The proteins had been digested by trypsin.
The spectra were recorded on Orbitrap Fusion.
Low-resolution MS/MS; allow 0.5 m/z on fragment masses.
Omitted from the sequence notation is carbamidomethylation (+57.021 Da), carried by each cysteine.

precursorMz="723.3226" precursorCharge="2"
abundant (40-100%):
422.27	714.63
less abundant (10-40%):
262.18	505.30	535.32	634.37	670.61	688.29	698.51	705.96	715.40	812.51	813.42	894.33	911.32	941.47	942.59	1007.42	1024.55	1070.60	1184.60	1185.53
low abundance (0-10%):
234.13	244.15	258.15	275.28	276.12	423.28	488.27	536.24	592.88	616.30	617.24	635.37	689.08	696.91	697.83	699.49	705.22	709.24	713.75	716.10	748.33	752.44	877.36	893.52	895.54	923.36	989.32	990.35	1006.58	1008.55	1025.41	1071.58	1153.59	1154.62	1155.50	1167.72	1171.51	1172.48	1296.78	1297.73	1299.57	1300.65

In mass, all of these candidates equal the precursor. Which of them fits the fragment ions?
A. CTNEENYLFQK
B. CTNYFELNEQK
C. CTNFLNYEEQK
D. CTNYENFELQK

A: CTNEENYLFQK. Looking at matched b and y ions, we get 17 for A, 8 for B, 9 for C and 8 for D.

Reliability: 0.99
Annotation: 275.28 = y2; 422.27 = y3; 535.32 = y4; 698.51 = y5; 812.51 = y6; 941.47 = y7; 1070.60 = y8; 1184.60 = y9; 592.88 = y9²⁺; 262.18 = b2; 505.30 = b4; 634.37 = b5; 748.33 = b6; 911.32 = b7; 1024.55 = b8; 1171.51 = b9; 1299.57 = b10; 258.15 = y2-NH3; 244.15 = b2-H2O; 488.27 = b4-NH3; 616.30 = b5-H2O; 893.52 = b7-H2O; 894.33 = b7-NH3; 1006.58 = b8-H2O; 1007.42 = b8-NH3; 1153.59 = b9-H2O; 1154.62 = b9-NH3; 234.13 = a2; 714.63 = precursor-H2O²⁺; 423.28 = y3 iso1; 536.24 = y4 iso1; 635.37 = b5 iso1; 699.49 = y5 iso1; 813.42 = y6 iso1; 942.59 = y7 iso1; 1008.55 = b8-NH3 iso1; 1025.41 = b8 iso1; 1071.58 = y8 iso1; 1155.50 = b9-NH3 iso1; 1172.48 = b9 iso1; 1185.53 = y9 iso1; 1300.65 = b10 iso1